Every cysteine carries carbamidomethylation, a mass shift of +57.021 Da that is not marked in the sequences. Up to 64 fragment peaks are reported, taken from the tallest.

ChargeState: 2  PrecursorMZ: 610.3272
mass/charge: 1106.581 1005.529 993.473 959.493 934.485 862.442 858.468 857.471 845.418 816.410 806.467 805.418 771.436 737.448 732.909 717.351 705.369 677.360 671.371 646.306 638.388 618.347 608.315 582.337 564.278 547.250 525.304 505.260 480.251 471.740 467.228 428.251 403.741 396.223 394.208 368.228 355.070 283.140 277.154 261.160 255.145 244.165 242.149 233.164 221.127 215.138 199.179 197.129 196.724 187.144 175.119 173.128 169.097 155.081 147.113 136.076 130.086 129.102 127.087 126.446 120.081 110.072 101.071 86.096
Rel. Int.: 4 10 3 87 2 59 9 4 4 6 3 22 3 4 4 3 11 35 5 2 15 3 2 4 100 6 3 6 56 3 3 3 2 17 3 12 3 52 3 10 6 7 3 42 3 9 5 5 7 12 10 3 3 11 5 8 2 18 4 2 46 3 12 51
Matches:
1. LFPGQLPYER	almost certain
Mods: none | Calculated monoisotopic mass: 1218.6397 Da | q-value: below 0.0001 | Taxon: Sordaria macrospora | Precursor neutral mass: 1218.640 Da | Order not fixed by the main ion series: L1-F2, Y8-E9
Annotation: 564.28 y4, 959.49 y8, 862.44 y7, 480.25 y8^2, 283.14 internal PGQ, 86.10 imm(L/I), 120.08 imm(F), 233.16 a2, 677.36 y5, 805.42 y6, 396.22 internal PGQL, 101.07 imm(Q), 155.08 internal PG, 175.12 y1, 261.16 b2, 136.08 imm(Y), 547.25 y4-NH3, 845.42 y7-NH3, 127.09 internal PG-CO, 242.15 internal QL, 394.21 y6-H2O^2, 471.74 y8-NH3^2, 467.23 y3
Probably co-isolated: KGELPIVSATQSLEASAK, charge 3, m/z 610.34; its peaks: 147.11 y1, 428.25 b4, 505.26 y5, 525.30 b5, 618.35 y6, 638.39 b6, 934.49 y9

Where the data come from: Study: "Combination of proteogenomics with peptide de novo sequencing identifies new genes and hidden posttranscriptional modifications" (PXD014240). Sample source (organism): Sordaria macrospora. Conditions of this sample: strain: R19027 (wild type); genotype: wild type; genome: PRJNA391581; material: mycelium; time: 7 days; medium: BMM liquid medium; method: trypsin digestion, pH 8. Proteins were cut into peptides with trypsin.